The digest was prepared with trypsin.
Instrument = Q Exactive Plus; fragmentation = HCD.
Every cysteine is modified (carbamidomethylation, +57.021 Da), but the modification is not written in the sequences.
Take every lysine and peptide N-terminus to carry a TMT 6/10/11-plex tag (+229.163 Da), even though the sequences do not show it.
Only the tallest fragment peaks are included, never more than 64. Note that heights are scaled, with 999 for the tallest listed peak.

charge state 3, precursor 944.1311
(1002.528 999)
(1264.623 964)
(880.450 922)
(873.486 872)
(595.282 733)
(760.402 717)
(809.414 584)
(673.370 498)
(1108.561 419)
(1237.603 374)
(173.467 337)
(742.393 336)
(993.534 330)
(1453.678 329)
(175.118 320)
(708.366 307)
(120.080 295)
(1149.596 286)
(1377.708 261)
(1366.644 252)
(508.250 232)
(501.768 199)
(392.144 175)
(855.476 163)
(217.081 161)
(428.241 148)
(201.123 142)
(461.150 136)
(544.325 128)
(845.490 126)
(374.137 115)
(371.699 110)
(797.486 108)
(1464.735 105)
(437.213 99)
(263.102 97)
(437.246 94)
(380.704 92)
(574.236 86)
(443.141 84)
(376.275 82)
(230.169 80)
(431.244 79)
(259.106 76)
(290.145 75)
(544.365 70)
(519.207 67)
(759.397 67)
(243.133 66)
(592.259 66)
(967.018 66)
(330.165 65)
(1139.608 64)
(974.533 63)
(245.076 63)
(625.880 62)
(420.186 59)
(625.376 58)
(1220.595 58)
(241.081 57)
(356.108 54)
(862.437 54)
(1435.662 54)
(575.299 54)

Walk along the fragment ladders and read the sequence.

From precursor m/z 944.1311 and charge 3+, the neutral mass comes to 2829.371 Da.

Here is the y series, read from the C-terminus and starting from water plus a proton (19.018):
y1 175.118: +156.100 = R
y2 290.145: +115.027 = D
y3 437.213: +147.068 = F
y4 508.250: +71.037 = A
y5 595.282: +87.032 = S
y6 708.366: +113.084 = L/I
y7 809.414: +101.048 = T
y8 880.450: +71.036 = A
y9 993.534: +113.084 = L/I
y10 1108.561: +115.027 = D
y11 1237.603: +129.042 = E
y12 1366.644: +129.041 = E
y13 1453.678: +87.034 = S
Last y ion to whole peptide (MH+): 1376.70 = a stretch that the mass alone does not identify

Here is the b series, read from the N-terminus and starting from a proton (1.007):
b2 431.244: +430.237 = tentatively N + S, after taking off the terminal +229.16, order unknown
b3 544.325: +113.081 = L/I
b4 673.370: +129.045 = E
b5 760.402: +87.032 = S
b6 873.486: +113.084 = L/I
b7 1002.528: +129.042 = E
b8 1149.596: +147.068 = F
b9 1264.623: +115.027 = D
b10 1377.708: +113.085 = L/I
b11 1464.735: +87.027 = S

These steps get as far as <430.237>LESLEFDLSEEDLATLSAFDR, leaving the gaps open. Read L as L or I.

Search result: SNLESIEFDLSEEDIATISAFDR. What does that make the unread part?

The gap of 430.237 is [TMT6plex]-SN, calculated 430.238.
Total: 2829.376 Da calculated, 2829.371 Da from the precursor.

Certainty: 99%
Labelled peaks: 1002.53 b7; 1264.62 b9; 880.45 y8; 873.49 b6; 595.28 y5; 760.40 b5; 809.41 y7; 673.37 b4; 1108.56 y10; 1237.60 y11; 742.39 b5-H2O; 993.53 y9; 1453.68 y13; 175.12 y1; 708.37 y6; 120.08 F immonium; 1149.60 b8; 1377.71 b10; 1366.64 y12; 508.25 y4; 392.14 internal EFD; 855.48 b6-H2O; 217.08 internal ES; 201.12 internal SI; 461.15 internal SEED; 544.33 b3; 845.49 a6; 1464.74 b11; 437.21 y3; 263.10 internal FD; 230.17 cleaved tag; 431.24 b2; 290.15 y2; 243.13 internal LE; 330.17 internal LES; 974.53 a7; 245.08 internal ED; 420.19 y3-NH3; 862.44 y8-H2O; 1435.66 y13-H2O